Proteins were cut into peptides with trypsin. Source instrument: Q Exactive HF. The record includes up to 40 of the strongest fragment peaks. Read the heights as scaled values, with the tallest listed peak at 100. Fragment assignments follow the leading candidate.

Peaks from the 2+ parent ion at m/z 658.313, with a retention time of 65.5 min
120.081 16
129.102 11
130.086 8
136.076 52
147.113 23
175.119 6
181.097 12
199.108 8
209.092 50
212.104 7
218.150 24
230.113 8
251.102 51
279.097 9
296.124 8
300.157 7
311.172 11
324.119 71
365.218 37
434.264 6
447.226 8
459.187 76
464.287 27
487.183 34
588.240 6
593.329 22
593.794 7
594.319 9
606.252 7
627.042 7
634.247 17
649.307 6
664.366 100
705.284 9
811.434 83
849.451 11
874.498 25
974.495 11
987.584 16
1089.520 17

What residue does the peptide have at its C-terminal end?
Lysine, K.

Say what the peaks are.
y6 = 664.366; y7 = 811.434; b3-H2O = 324.119; immonium Y = 136.076; int(DY-CO) = 251.102; b2-H2O = 209.092; y3 = 365.218; b4-H2O = 487.183; y4 = 464.287; y2 = 218.150; y1 = 147.113; y5 = 593.329; y9 = 1089.520; b5-H2O = 634.247; immonium F = 120.081; y8 = 974.495; y1-H2O = 129.102; int(DY) = 279.097; b6-H2O = 705.284; int(FAEV) = 447.226; a2 = 199.108; y1-NH3 = 130.086; int(AEV) = 300.157; y10(2+) = 593.794; p-H2O(2+) = 649.307

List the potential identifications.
{"EPDYFAEVFAK": "firm, 99%"}

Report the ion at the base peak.
m/z 664.366 is assigned as y6, that is, the last 6 residues (AEVFAK), charge 1+.

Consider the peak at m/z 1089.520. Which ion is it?
m/z: 1089.520 | Ion: y9 | Description: the last 9 residues (DYFAEVFAK), charge 1+

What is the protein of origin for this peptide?
Catalase-peroxidase (katG, P73911), residues 421 to 431.

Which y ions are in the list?
y1, y2, y3, y4, y5, y6, y7, y8, y9 and y10.